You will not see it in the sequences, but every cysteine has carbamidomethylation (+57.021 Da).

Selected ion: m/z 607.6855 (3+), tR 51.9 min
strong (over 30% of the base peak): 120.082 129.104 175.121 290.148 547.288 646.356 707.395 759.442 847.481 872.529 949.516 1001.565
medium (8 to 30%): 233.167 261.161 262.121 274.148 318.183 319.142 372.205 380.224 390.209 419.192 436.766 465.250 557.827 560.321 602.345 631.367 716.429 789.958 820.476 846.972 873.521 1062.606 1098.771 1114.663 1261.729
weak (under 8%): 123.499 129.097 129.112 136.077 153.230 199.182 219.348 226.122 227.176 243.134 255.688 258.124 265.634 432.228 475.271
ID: KNFGLFLEILVKEDR
Match confidence: high
Mods: none
Fragment assignments: [(646.356, "y5"), (759.442, "y6"), (547.288, "y4"), (949.516, "b8"), (1001.565, "y8"), (872.529, "y7"), (175.121, "y1"), (290.148, "y2"), (707.395, "b6"), (120.082, "imm F"), (847.481, "y14^2 13C"), (716.429, "y12^2"), (1114.663, "y9"), (560.321, "b5"), (1261.729, "y10"), (846.972, "y14^2"), (436.766, "y7^2"), (1062.606, "b9"), (380.224, "y6^2"), (789.958, "y13^2"), (820.476, "b7"), (419.192, "y3"), (262.121, "int. NF"), (631.367, "y10^2"), (319.142, "int. NFG"), (465.250, "int. FGLF"), (318.183, "int. FGL"), (557.827, "y9^2"), (390.209, "b3"), (274.148, "y4^2"), (372.205, "b3-H2O"), (233.167, "int. LF-CO"), (261.161, "int. LF"), (243.134, "int. LE"), (432.228, "int. NFGL"), (199.182, "int. IL-CO"), (475.271, "b8^2"), (227.176, "int. IL"), (265.634, "y4-NH3^2"), (226.122, "b2-NH3")]

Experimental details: Sample species: Homo sapiens. Digestion of the proteins employed trypsin. Frag. method: HCD.